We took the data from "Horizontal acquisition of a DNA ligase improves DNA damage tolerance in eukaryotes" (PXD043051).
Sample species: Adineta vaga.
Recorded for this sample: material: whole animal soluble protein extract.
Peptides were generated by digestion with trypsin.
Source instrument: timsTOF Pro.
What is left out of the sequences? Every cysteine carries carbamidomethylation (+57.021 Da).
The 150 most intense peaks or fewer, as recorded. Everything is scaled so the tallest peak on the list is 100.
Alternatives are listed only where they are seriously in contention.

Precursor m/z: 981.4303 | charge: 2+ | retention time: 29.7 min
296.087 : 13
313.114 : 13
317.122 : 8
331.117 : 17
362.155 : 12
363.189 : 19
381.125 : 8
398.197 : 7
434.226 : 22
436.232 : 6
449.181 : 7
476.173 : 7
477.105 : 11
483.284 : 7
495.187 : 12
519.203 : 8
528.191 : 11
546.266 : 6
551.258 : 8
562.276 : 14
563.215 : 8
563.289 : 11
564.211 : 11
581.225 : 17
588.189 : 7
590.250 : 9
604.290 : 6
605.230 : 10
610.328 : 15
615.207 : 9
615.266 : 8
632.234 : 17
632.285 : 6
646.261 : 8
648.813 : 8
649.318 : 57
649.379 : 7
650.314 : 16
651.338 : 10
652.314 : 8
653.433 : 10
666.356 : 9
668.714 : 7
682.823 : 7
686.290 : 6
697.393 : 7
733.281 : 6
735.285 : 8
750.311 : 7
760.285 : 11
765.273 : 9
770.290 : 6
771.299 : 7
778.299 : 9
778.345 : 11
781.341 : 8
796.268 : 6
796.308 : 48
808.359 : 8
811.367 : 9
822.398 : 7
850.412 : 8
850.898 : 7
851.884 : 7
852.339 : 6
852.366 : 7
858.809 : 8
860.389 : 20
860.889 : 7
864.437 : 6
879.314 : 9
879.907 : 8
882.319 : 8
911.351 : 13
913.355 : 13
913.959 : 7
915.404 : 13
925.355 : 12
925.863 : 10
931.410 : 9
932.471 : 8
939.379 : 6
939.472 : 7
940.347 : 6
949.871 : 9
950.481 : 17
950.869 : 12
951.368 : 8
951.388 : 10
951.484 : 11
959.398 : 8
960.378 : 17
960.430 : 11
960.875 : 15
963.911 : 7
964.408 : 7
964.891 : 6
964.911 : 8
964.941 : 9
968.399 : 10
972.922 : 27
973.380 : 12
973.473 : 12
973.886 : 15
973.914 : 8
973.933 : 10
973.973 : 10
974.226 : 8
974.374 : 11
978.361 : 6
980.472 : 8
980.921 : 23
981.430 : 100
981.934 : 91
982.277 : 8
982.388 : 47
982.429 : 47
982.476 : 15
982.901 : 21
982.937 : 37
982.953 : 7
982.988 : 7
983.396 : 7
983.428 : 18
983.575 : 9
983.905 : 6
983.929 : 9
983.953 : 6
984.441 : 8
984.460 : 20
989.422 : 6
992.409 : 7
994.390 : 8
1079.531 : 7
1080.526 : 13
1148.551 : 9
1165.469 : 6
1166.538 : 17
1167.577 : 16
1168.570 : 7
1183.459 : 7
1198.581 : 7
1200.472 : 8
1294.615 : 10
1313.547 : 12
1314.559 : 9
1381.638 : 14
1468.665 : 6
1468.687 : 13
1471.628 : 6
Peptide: DQSYSSQSESTLSQADTK
Confidence in the match: 99%
Mods: none | Elemental formula: C78H124N22O37 | Theoretical neutral mass: 1960.8498 Da | Cleavages seen: 11 of 17 | Cleavage: one end was not made by the enzyme
Peak identities: 981.430 precursor++, 981.934 precursor++ 13C, 649.318 y6+, 796.308 b7+, 982.429 precursor++ 13C2, 982.937 precursor++ 13C3, 972.922 precursor-NH3++, 434.226 y4+, 363.189 y3+, 581.225 b5+, 1166.538 y11+, 950.481 y9+, 562.276 y5+, 1381.638 y13+, 1468.687 y14+, 313.114 b3-H2O+, 915.404 y17-NH3++, 1313.547 b12+, 1294.615 y12+, 778.299 b7-H2O+, 1148.551 y11-H2O+, 1314.559 b12+ 13C, 994.390 b9-H2O+, 563.215 b5-H2O+, 932.471 y9-H2O+, 1200.472 b11+, 850.898 y16-H2O++, 1183.459 b11-NH3+, 476.173 b4-H2O+, 682.823 y13-NH3++, 1079.531 y10+, 632.285 y6-NH3+